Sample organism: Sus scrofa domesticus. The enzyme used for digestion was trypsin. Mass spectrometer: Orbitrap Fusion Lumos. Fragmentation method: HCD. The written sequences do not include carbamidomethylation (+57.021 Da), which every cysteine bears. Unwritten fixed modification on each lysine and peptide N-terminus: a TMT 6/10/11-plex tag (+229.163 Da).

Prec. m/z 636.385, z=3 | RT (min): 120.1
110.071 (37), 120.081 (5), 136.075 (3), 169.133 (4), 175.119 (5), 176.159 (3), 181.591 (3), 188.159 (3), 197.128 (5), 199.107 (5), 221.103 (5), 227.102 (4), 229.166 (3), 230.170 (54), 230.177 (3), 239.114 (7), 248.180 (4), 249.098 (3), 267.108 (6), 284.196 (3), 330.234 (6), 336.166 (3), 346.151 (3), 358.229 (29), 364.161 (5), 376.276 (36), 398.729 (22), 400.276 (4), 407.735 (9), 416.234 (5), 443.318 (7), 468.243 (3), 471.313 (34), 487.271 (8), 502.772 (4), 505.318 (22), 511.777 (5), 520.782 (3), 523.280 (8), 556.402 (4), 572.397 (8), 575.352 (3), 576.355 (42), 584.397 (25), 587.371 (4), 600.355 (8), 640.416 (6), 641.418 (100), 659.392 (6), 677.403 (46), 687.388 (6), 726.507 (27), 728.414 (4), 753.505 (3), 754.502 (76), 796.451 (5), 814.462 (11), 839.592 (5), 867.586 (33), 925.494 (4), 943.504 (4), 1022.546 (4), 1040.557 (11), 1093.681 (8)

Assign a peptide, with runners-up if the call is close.
QLLGLLPEHTAEK, 99%

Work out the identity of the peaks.
376.276 is y(1), 505.318 is y(2), 576.355 is y(3), 677.403 is y(4), 814.462 is y(5), 407.735 is y(5)++, 943.504 is y(6), 1040.557 is y(7), 520.782 is y(7)++, 358.229 is b(1), 471.313 is b(2), 584.397 is b(3), 641.418 is b(4), 754.502 is b(5), 867.586 is b(6), 1093.681 is b(8), 659.392 is y(4)-H2O, 796.451 is y(5)-H2O, 398.729 is y(5)-H2O++, 925.494 is y(6)-H2O, 1022.546 is y(7)-H2O, 511.777 is y(7)-H2O++, 330.234 is a(1), 443.318 is a(2), 556.402 is a(3), 726.507 is a(5), 839.592 is a(6), 199.107 is PE-CO internal, 221.103 is HT-H2O internal, 227.102 is PE internal, 239.114 is HT internal, 249.098 is EH-H2O internal, 267.108 is EH internal, 284.196 is LLG internal, 346.151 is PEH-H2O internal, 364.161 is PEH internal, 110.071 is immonium H, 230.170 is tag ion

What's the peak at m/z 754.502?
The ion b(5) gives the peak at m/z 754.502; it corresponds to the first 5 residues (QLLGL), charge 1+.

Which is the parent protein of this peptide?
Transmembrane protein 201 (TMEM201, A0A8D1F0Q1), residues 285 to 297 (shared; other genes: 1).